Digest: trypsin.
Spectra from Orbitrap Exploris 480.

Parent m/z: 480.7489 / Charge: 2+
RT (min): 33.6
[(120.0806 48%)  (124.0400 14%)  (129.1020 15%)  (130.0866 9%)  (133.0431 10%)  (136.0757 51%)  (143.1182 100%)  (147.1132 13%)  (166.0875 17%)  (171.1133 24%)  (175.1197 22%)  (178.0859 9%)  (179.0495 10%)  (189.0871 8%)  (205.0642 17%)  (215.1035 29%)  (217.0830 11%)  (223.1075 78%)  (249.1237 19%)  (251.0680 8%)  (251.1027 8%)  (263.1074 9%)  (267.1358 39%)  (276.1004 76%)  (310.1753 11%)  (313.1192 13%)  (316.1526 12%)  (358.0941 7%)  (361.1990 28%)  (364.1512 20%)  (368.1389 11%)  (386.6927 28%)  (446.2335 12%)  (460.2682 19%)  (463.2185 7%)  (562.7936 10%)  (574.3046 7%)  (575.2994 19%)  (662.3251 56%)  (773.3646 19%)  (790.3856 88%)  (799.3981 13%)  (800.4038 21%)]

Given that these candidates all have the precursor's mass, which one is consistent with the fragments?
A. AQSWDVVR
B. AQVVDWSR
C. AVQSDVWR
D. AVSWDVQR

Final answer: C, AVQSDVWR.

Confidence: very high, 99%
Explained peaks:
mz,ion
143.1182,a2
790.3856,y6
662.3251,y5
361.1990,y2
386.6927,y6-18^2
171.1133,b2
175.1197,y1
575.2994,y4
773.3646,y6-17
460.2682,y3